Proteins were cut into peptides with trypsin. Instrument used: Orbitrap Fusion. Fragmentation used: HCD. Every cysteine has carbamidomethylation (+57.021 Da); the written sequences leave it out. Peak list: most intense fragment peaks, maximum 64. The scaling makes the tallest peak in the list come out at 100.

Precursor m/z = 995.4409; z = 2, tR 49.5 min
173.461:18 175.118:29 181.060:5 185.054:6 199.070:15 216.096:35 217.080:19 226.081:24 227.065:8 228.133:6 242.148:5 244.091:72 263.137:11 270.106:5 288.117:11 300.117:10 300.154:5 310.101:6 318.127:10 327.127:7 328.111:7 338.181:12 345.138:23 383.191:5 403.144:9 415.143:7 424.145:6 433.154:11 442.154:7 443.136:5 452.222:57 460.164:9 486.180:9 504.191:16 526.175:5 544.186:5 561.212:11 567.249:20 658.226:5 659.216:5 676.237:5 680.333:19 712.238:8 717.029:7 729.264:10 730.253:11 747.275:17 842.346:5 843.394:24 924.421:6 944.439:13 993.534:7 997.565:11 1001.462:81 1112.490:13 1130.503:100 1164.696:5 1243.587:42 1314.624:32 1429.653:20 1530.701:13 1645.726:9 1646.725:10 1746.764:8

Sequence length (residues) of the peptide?
Length: 17 residues.

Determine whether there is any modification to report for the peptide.
No.

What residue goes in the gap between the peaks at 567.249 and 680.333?
The distance between the peaks is 113.084, which fits the residue mass of leucine or isoleucine (L/I), 113.084.

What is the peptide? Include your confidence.
NETDTDAIEGTYLDNYR
How sure: almost certain
Also possible: none found

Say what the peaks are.
175.118: y1, 199.070: int. TD-H2O, 216.096: a2, 217.080: int. TD, 226.081: b2-H2O, 227.065: b2-NH3, 244.091: b2, 270.106: int. TDA-H2O, 288.117: int. TDA, 300.117: int. TDT-H2O, 300.154: int. DAI, 318.127: int. TDT, 327.127: b3-H2O, 328.111: b3-NH3, 338.181: y2, 345.138: b3, 403.144: int. DTDA, 433.154: int. TDTD, 442.154: b4-H2O, 443.136: b4-NH3, 452.222: y3, 460.164: b4, 544.186: b5-NH3, 561.212: b5, 567.249: y4, 658.226: b6-H2O, 659.216: b6-NH3, 676.237: b6, 680.333: y5, 729.264: b7-H2O, 730.253: b7-NH3, 747.275: b7, 842.346: b8-H2O, 843.394: y6, 944.439: y7, 1001.462: y8, 1112.490: y9-H2O, 1130.503: y9, 1243.587: y10, 1314.624: y11, 1429.653: y12, 1530.701: y13, 1645.726: y14, 1646.725: y14 isotope, 1746.764: y15

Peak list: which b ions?
b2, b3, b4, b5, b6 and b7.

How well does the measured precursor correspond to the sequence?
Error +3.7 ppm vs. calculated m/z 995.4372.